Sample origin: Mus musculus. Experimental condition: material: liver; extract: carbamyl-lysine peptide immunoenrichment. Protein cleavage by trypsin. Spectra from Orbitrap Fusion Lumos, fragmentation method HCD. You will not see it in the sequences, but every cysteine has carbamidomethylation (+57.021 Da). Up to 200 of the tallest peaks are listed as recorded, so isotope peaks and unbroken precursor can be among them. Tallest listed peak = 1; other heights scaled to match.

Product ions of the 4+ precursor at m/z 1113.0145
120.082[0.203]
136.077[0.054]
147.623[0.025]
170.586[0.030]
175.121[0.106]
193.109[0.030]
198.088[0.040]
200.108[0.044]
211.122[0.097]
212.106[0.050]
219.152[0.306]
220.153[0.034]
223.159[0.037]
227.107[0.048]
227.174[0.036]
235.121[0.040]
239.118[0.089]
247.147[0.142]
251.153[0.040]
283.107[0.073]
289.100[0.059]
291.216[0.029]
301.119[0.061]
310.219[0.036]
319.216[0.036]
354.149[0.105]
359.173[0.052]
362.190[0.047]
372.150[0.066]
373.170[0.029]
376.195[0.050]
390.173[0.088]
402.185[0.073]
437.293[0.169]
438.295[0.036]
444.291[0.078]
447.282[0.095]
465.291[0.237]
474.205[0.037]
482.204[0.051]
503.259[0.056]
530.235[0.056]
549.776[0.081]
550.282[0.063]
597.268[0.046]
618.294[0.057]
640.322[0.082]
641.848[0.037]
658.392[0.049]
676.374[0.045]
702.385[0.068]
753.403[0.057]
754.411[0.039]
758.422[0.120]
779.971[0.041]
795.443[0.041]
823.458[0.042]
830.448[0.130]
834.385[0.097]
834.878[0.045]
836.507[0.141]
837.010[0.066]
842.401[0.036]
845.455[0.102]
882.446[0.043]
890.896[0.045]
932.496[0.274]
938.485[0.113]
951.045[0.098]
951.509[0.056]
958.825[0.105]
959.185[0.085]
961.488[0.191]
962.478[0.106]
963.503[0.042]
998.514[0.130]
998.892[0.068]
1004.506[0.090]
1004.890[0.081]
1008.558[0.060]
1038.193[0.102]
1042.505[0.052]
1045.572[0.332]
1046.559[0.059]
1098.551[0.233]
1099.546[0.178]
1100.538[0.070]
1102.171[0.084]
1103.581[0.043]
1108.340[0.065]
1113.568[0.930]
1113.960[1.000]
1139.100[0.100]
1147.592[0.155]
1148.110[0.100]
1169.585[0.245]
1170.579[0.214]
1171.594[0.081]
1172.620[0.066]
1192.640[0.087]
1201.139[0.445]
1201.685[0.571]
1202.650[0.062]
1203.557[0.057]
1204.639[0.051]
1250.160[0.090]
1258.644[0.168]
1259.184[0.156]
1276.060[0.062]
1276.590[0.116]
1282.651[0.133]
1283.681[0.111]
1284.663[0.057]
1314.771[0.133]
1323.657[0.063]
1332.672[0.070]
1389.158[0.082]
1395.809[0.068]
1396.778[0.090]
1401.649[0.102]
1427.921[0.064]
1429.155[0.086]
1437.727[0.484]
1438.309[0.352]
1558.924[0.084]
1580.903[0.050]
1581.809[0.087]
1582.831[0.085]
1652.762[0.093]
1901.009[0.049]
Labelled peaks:
- y1 +R, 175.121
- y4 +GVI, 444.291
- y6 +EE, 702.385
- y7 +Q, 830.448
- y8 +M, 961.488
- y9 +H, 1098.551
- y9^2, 549.776
- y10 +A, 1169.585
- y11^2 +L, 641.848
- y36^3, 1401.649
- b2 +FV, 247.147
- b3 +E, 376.195
- b6 +GNA, 618.294
- y13-18^2, 753.403
- b5-17, 530.235
- a2, 219.152
- F immonium, 120.082
- Y immonium, 136.077
- a2 iso1, 220.153
- y9^2 iso1, 550.282
- y9 iso1, 1099.546
- y10 iso1, 1170.579
Candidates:
1) FVEGNAQLCQPEYIHICDGSEEEYGQLLAHMQEEGVIR, 90%
Matched intensity: 19%
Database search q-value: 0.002
Source protein: Phosphoenolpyruvate carboxykinase, cytosolic [GTP] (Pck1, Q9Z2V4)
Order taken from the database: F1-V2, G4-A6, Q7-L27, G35-I37